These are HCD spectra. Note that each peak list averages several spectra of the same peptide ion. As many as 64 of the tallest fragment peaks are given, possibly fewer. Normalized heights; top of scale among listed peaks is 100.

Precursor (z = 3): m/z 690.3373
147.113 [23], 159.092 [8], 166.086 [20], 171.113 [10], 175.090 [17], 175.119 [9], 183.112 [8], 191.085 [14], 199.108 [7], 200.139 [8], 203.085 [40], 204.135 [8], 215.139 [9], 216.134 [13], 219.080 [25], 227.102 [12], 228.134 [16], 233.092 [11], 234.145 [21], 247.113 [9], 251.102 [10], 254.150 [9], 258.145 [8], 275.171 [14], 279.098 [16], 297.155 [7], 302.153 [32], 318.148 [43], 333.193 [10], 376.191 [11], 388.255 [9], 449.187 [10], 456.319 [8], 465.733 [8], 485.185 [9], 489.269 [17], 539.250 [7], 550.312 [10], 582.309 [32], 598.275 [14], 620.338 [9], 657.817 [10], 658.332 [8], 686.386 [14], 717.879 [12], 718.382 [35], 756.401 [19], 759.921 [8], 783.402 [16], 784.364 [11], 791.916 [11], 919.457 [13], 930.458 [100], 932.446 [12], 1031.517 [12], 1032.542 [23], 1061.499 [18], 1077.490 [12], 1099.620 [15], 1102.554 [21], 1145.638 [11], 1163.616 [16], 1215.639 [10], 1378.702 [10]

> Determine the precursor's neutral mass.
2067.990 Da. Working: subtract the proton mass 1.00728 from the m/z, then multiply by 3.

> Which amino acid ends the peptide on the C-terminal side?
Lysine, written K.

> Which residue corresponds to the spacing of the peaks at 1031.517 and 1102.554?
Gap of 71.037 observed, consistent with residue mass 71.037 for alanine (A).

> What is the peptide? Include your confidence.
YDANNIYLATFYSETRK
Probability: 0.99

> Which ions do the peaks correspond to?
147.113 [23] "y1", 159.092 [8] "unassigned", 166.086 [20] "unassigned", 171.113 [10] "unassigned", 175.090 [17] "unassigned", 175.119 [9] "unassigned", 183.112 [8] "unassigned", 191.085 [14] "unassigned", 199.108 [7] "unassigned", 200.139 [8] "unassigned", 203.085 [40] "unassigned", 204.135 [8] "unassigned", 215.139 [9] "unassigned", 216.134 [13] "unassigned", 219.080 [25] "unassigned", 227.102 [12] "unassigned", 228.134 [16] "unassigned", 233.092 [11] "unassigned", 234.145 [21] "unassigned", 247.113 [9] "unassigned", 251.102 [10] "a2", 254.150 [9] "unassigned", 258.145 [8] "unassigned", 275.171 [14] "unassigned", 279.098 [16] "b2", 297.155 [7] "unassigned", 302.153 [32] "unassigned", 318.148 [43] "unassigned", 333.193 [10] "unassigned", 376.191 [11] "unassigned", 388.255 [9] "unassigned", 449.187 [10] "unassigned", 456.319 [8] "unassigned", 465.733 [8] "y7 2+", 485.185 [9] "unassigned", 489.269 [17] "unassigned", 539.250 [7] "unassigned", 550.312 [10] "unassigned", 582.309 [32] "unassigned", 598.275 [14] "unassigned", 620.338 [9] "y5", 657.817 [10] "unassigned", 658.332 [8] "unassigned", 686.386 [14] "unassigned", 717.879 [12] "unassigned", 718.382 [35] "unassigned", 756.401 [19] "unassigned", 759.921 [8] "unassigned", 783.402 [16] "y6", 784.364 [11] "unassigned", 791.916 [11] "unassigned", 919.457 [13] "unassigned", 930.458 [100] "unassigned", 932.446 [12] "unassigned", 1031.517 [12] "y8", 1032.542 [23] "unassigned", 1061.499 [18] "unassigned", 1077.490 [12] "unassigned", 1099.620 [15] "unassigned", 1102.554 [21] "y9", 1145.638 [11] "unassigned", 1163.616 [16] "unassigned", 1215.639 [10] "y10", 1378.702 [10] "y11"

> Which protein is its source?
Outer membrane porin PhoE (phoE, P02932), residues 237 to 253.